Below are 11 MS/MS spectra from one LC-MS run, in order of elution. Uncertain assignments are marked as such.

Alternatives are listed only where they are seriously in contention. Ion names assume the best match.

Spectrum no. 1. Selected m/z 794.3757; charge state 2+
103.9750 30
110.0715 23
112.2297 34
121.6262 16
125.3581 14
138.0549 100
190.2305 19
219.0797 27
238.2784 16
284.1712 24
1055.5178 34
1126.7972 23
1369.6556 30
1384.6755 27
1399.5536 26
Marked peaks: y2 +HK = 284.1712; y12 = 1369.6556; b2 +AM(ox) = 219.0797; immonium H = 110.0715
Hits:
1. AM(ox)GEQSEQVNLTHK (60%)
2. something unlisted (40%)
Observed mass: 1586.737 Da

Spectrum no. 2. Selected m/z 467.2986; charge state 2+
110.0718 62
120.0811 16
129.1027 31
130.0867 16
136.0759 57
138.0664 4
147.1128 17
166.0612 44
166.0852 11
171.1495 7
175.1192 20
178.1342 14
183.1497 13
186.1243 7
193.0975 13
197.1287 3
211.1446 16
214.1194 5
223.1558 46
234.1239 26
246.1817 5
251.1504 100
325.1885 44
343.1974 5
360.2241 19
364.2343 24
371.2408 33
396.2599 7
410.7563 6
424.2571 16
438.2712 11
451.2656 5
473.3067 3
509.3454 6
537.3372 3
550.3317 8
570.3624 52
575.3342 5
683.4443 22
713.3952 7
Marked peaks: y1 +K = 147.1128; y2 +V = 246.1817; y3 +N = 360.2241; y4 +I = 473.3067; y5 +P = 570.3624; y6 +L = 683.4443; y7^2 +H = 410.7563; b2 +IH = 251.1504; b3 +L = 364.2343; y1-18 = 129.1027; y1-17 = 130.0867; y3-17 = 343.1974; a2 = 223.1558; internal LP-28 = 183.1497; internal NV-28 = 186.1243; internal LP = 211.1446; internal NV = 214.1194; internal PIN = 325.1885; internal PINV = 424.2571; internal LPIN = 438.2712; immonium H = 110.0718
Hits:
1. IHLPINVK (99%)
Modified residues: none; Precursor mass error: +2.0 ppm; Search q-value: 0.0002; Protein match: Trypsin domain-containing protein (TPE_2799, S6A5D3); Observed mass: 932.583 Da

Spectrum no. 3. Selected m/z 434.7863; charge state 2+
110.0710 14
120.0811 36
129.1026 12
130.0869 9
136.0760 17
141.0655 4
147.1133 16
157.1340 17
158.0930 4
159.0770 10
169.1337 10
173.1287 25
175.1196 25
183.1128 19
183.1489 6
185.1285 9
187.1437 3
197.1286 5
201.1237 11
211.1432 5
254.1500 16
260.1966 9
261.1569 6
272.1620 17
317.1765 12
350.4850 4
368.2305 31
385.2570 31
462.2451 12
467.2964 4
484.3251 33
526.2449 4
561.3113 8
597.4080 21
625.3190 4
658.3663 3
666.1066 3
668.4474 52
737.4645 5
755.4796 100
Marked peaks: y1 +R = 175.1196; y3 +PI = 385.2570; y4 +V = 484.3251; y5 +I = 597.4080; y6 +A = 668.4474; y7 +S = 755.4796; b2 +IS = 201.1237; b3 +A = 272.1620; y1-17 = 158.0930; y3-17 = 368.2305; y4-17 = 467.2964; y7-18 = 737.4645; b2-18 = 183.1128; b3-18 = 254.1500; a2 = 173.1287; internal SA-18 = 141.0655; internal AI-28 = 157.1340; internal SA = 159.0770; internal VP-28 = 169.1337; internal PI-28 = 183.1489; internal AI = 185.1285; internal VP = 197.1286; internal PI = 211.1432
Hits:
1. ISAIVPIR (50%)
2. LSAIVPIR (50%)
Observed mass: 867.558 Da

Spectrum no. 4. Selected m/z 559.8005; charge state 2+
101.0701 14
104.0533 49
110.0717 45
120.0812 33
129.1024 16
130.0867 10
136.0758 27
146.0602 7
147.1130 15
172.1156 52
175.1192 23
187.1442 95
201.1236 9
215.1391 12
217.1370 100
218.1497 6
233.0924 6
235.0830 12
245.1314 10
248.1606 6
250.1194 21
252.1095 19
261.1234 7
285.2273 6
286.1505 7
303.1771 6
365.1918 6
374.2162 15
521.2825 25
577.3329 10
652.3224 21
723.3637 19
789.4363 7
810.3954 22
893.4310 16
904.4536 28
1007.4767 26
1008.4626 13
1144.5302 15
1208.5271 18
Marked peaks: y1 +K = 147.1130; y7 = 789.4363; y8 +D = 904.4536; b2 +TI = 215.1391; y1-18 = 129.1024; y1-17 = 130.0867; a2 = 187.1442
Hits:
1. TIDASIEELK (90%)
Modified residues: none; Precursor mass error: -0.2 ppm; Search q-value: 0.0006; Protein match: Uncharacterized protein (TPE_0320, S6A2M9); Observed mass: 1117.586 Da
Probably co-isolated: MIINHNM(ox)SAMFAQR/3 at m/z 560.60, with y1 = 175.1192; b2 = 245.1314; y2 = 303.1771; y3 = 374.2162; y4 = 521.2825; y5 = 652.3224; b6 = 723.3637; y7 = 810.3954; y10 = 1208.5271

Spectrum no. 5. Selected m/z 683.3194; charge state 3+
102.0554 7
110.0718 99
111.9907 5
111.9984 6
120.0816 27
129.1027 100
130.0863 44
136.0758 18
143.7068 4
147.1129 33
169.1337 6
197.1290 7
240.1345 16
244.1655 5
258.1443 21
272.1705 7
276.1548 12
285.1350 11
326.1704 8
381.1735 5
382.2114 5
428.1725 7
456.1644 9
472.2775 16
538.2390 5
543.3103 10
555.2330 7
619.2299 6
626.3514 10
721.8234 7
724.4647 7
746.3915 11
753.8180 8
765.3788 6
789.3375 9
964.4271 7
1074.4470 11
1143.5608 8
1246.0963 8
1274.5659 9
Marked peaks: y1 +K = 147.1129; y2 +E = 276.1548; y4 +PV = 472.2775; y5 +A = 543.3103; b4 = 456.1644; b5 +Y = 619.2299; b7 +GL = 789.3375; y1-18 = 129.1027; y1-17 = 130.0863; y2-18 = 258.1443; y6-64 = 626.3514; b5-64 = 555.2330; a4 = 428.1725; internal PV-28 = 169.1337; internal PV = 197.1290; internal FH = 285.1350; internal PVE = 326.1704; immonium E = 102.0554; immonium H = 110.0718; immonium F = 120.0816; immonium Y = 136.0758
Hits:
1. M(ox)NGHYGLGIDFHM(ox)APVEK (90%)
Modified residues: oxidation on M1 and oxidation on M13; Precursor mass error: +3.5 ppm; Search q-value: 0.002; Protein match: Major outer sheath protein (TPE_2758, S5ZXI9); Observed mass: 2046.936 Da

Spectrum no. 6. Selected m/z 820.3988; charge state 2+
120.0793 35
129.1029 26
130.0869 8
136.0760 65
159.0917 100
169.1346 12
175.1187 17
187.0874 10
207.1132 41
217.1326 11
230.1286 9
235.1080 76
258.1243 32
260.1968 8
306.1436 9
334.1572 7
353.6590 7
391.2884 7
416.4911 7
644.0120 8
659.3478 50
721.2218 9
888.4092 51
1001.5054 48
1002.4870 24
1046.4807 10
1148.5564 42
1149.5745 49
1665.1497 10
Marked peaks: y1 +R = 175.1187; y5 = 659.3478; y7 +ND = 888.4092; y8 +I = 1001.5054; y9 +F = 1148.5564; b2 +YA = 235.1080; b3 +A = 306.1436; a2 = 207.1132; internal AW-28 = 230.1286; internal AW = 258.1243; internal WF = 334.1572; immonium F = 120.0793; immonium Y = 136.0760; immonium W = 159.0917
Hits:
1. YAAWFINDQENIR (99%)
Modified residues: none; Precursor mass error: +2.4 ppm; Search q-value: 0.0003; Protein match: Uncharacterized protein (TPE_2443, S5ZQH7); Observed mass: 1638.783 Da

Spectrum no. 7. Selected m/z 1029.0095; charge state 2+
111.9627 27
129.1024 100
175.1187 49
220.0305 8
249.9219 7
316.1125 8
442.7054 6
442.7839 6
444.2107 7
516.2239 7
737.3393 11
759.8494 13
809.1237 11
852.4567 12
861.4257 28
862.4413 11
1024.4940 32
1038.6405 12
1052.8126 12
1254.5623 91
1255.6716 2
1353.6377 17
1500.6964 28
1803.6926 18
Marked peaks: y1 +R = 175.1187; y7 = 861.4257; y8 +Y = 1024.4940; y10 +TE = 1254.5623; y11 +V = 1353.6377; y12 +F = 1500.6964; internal GEE = 316.1125
Hits:
1. IKGEEFVTEYPMPVFDR (90%)
Modified residues: none; Precursor mass error: +3.3 ppm; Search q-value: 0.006; Protein match: Glycine reductase complex selenoprotein GrdB2 (TPE_2133, S5ZPS2); Observed mass: 2056.004 Da

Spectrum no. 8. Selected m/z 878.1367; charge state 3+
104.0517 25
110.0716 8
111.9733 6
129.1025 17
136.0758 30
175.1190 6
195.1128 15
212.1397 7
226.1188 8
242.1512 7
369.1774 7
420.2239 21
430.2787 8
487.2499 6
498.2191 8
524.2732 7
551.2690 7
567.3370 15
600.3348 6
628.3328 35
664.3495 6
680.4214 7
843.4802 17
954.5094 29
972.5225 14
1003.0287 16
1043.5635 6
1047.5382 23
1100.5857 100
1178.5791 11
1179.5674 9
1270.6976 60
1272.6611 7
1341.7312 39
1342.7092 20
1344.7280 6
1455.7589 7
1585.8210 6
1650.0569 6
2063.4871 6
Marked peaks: y1 +R = 175.1190; y4 +GVV = 430.2787; y5 +H = 567.3370; y6 +I = 680.4214; y7 +Y = 843.4802; y8 +E = 972.5225; y9 +A = 1043.5635; y10 +G = 1100.5857; y12 +GI = 1270.6976; y13 +A = 1341.7312; y15 +MI = 1585.8210; y18^2 +PPQ = 954.5094; y19^2 +P = 1003.0287; b5 = 628.3328; b9 = 1047.5382; b9^2 = 524.2732; b10 +M = 1178.5791; b3-18 = 369.1774; a5 = 600.3348; internal PP = 195.1128; internal QP = 226.1188; internal IQ = 242.1512; internal QPPP = 420.2239; internal PPPQM = 551.2690; internal PPPQMI = 664.3495; immonium M = 104.0517; immonium H = 110.0716; immonium Y = 136.0758
Hits:
1. KEEIQPPPQMIAGIGAEYIHGVVR (99%)
Modified residues: none; Precursor mass error: +1.5 ppm; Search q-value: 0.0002; Protein match: Purine-binding chemotaxis protein (cheW-2, S6A4K9); Observed mass: 2631.388 Da

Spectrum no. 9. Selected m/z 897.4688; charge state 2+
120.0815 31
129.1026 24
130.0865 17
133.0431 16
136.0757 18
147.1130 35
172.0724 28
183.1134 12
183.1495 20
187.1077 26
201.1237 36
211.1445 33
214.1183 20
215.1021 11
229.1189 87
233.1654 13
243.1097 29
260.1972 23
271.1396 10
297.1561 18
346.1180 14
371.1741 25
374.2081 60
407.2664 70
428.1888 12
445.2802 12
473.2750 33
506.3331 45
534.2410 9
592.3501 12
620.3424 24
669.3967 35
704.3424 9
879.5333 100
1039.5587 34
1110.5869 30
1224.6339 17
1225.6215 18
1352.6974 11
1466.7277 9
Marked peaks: y1 +K = 147.1130; y2 +L = 260.1972; y3 +F = 407.2664; y4 +V = 506.3331; y5 +Y = 669.3967; y7 +PL = 879.5333; y8 +C(cam) = 1039.5587; y9 +A = 1110.5869; y10 +N = 1224.6339; y12 +GA = 1352.6974; y13 +N = 1466.7277; b2 +ID = 229.1189; y1-18 = 129.1026; y1-17 = 130.0865; a2 = 201.1237; internal NG = 172.0724; internal PL-28 = 183.1495; internal DV-28 = 187.1077; internal PL = 211.1445; internal VN = 214.1183; internal DV = 215.1021; internal NGA = 243.1097; internal VNG = 271.1396; internal NAC(cam) = 346.1180; internal C(cam)PL = 371.1741; internal PLY = 374.2081; internal PLYV = 473.2750; internal C(cam)PLY = 534.2410; internal PLYVF = 620.3424; immonium F = 120.0815; immonium C(cam) = 133.0431; immonium Y = 136.0757
Hits:
1. IDVNGANAC(cam)PLYVFLK (99%)
Modified residues: carbamidomethylation on C9; Precursor mass error: +2.7 ppm; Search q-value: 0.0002; Protein match: Glutathione peroxidase (TPE_0857, S5ZYX8); Observed mass: 1792.923 Da

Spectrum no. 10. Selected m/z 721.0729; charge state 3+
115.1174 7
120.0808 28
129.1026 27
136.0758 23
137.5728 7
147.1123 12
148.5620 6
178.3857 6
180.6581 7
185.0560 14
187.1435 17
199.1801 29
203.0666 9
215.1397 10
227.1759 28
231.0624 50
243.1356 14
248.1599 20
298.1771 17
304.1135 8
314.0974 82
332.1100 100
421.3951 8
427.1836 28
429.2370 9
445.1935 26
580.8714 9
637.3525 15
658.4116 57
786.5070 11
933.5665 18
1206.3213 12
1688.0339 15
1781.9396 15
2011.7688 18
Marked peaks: y1 +K = 147.1123; y2 +T = 248.1599; y6 = 658.4116; y7 +K = 786.5070; y8 +F = 933.5665; b2 +DD = 231.0624; b3 +T = 332.1100; b4 +L = 445.1935; y1-18 = 129.1026; b3-18 = 314.0974; b4-18 = 427.1836; a2 = 203.0666; a3 = 304.1135; internal TL-28 = 187.1435; internal LL-28 = 199.1801; internal TL = 215.1397; internal LL = 227.1759; internal LE = 243.1356; internal PSI = 298.1771; internal SDLI = 429.2370; immonium F = 120.0808
Hits:
1. DDTLLLESDLIFKPSIITK (90%)
Modified residues: none; Precursor mass error: +1.8 ppm; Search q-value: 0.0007; Protein match: Aminotransferase (TPE_1960, S6A8U4); Observed mass: 2160.197 Da

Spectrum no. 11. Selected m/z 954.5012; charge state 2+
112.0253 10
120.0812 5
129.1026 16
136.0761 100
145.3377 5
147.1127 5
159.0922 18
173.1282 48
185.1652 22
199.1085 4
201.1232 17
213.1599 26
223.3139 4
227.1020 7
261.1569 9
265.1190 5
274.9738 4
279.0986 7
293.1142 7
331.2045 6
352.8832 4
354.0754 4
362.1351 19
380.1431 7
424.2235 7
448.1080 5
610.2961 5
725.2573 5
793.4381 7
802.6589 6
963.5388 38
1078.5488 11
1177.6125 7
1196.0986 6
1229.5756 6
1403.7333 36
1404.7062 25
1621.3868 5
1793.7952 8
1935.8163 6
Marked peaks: y3 +GVR = 331.2045; y6 +WYL = 793.4381; y8 +GL = 963.5388; y9 +D = 1078.5488; y12 +PEV = 1403.7333; b2 +LV = 213.1599; a2 = 185.1652; internal EP-28 = 199.1085; internal EP = 227.1020; internal YE-28 = 265.1190; internal YE = 293.1142; immonium Y = 136.0761; immonium W = 159.0922
Hits:
1. LVYEPEVDGLWYLGVR (90%)
Modified residues: none; Precursor mass error: +2.6 ppm; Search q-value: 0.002; Protein match: HAMP domain-containing protein (TPE_0358, S6A7X7); Observed mass: 1906.988 Da

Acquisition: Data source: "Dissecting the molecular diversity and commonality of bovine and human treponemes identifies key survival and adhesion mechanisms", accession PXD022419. Proteolysis was carried out with trypsin. Measurements were performed with Q Exactive as the instrument.